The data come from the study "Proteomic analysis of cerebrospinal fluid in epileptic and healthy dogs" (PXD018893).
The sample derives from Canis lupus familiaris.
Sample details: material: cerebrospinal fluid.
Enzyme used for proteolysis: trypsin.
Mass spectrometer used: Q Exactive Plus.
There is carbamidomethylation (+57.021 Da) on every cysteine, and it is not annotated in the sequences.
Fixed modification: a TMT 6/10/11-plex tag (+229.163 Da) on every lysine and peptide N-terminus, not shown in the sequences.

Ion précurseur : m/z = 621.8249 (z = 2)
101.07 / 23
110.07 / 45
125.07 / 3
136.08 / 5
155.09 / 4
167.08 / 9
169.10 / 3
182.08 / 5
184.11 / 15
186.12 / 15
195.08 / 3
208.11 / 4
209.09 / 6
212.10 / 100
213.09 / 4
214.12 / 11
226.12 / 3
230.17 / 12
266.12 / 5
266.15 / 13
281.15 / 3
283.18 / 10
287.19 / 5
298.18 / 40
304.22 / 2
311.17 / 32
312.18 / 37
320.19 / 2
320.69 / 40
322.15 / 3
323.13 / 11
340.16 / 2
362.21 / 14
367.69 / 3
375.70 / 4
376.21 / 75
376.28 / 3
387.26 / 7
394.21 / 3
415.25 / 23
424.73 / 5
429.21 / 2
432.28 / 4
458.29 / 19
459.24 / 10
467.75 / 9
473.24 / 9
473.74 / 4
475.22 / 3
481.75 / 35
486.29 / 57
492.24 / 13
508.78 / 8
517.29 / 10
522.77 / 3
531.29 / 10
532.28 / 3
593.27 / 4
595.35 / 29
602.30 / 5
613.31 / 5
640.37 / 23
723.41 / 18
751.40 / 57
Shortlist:
1. GQAHQPNVY (99%)
Modifications: only the fixed ones
Chemical formula: C52[13C]4H84N15[15N]O16
Matched intensity: 70%
Bond coverage: 8 of 8
Peptide ends: one end was not made by the enzyme
Peaks accounted for:
182.08 → y1+
281.15 → y2+
492.24 → y4+
287.19 → b1+
415.25 → b2+
486.29 → b3+
312.18 → b4++
751.40 → b5+
376.21 → b5++
424.73 → b6++
481.75 → b7++
531.29 → b8++
475.22 → y4-NH3+
367.69 → b5-NH3++
473.24 → b7-NH3++
522.77 → b8-NH3++
387.26 → a2+
458.29 → a3+
723.41 → a5+
613.31 → precursor-NH3++
184.11 → int. PN-CO
186.12 → int. NV-CO
212.10 → int. PN
214.12 → int. NV
226.12 → int. QP
266.12 → int. HQ
311.17 → int. PNV
340.16 → int. QPN
101.07 → imm Q
110.07 → imm H
136.08 → imm Y
230.17 → tag ion